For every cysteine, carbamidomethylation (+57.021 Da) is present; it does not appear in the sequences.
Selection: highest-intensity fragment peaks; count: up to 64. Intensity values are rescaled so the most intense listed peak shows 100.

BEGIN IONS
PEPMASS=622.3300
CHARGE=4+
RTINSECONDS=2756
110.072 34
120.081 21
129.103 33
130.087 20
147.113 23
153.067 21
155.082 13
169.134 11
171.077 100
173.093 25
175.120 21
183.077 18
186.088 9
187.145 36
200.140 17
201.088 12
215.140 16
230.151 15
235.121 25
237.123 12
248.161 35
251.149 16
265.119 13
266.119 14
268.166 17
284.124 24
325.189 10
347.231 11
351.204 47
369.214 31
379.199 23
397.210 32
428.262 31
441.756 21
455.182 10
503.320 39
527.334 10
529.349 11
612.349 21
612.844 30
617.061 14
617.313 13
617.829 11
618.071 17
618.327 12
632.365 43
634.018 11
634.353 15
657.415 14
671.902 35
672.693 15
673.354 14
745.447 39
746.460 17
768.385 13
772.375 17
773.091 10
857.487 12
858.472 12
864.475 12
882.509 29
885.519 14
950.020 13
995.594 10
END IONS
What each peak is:
| m/z | ion |
|---|---|
| 110.072 | imm. H |
| 120.081 | imm. F |
| 129.103 | y_1-H2O |
| 130.087 | y_1-NH3 |
| 147.113 | y_1 |
| 215.140 | y_4-NH3 2+ |
| 230.151 | y_2-H2O |
| 248.161 | y_2 |
| 347.231 | y_3 |
| 441.756 | y_8 2+ |
| 503.320 | y_5 |
| 617.829 | p-H2O 4+ |
| 618.071 | p-NH3 4+ |
| 618.327 | p-NH3 4+ isotope |
| 632.365 | y_6 |
| 671.902 | y_12 2+ |
| 745.447 | y_7 |
| 857.487 | y_15 2+ |
| 882.509 | y_8 |
| 950.020 | y_17 2+ |
| 995.594 | y_9 |
Shortlist:
- (ac)-EATIMGQFSHPHILHLEGVVTK (prob. 0.99)
Modifications: acetylation on the N-terminus | Elemental formula: C112H176N30O32S | Theoretical neutral mass: 2485.2788 Da | Protein: Ephrin type-A receptor 1 (EPHA1, P21709) | Protein positions: 673-694 | Protein's organism: Homo sapiens | Neutral mass: 2485.291 Da | Stretches of unproven order: E1-M5, G6-Q7, F8-H10, P11-I13, G18-V19

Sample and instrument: The sample was taken from Homo sapiens. Proteins were proteolysed with trypsin. Fragmentation type: HCD.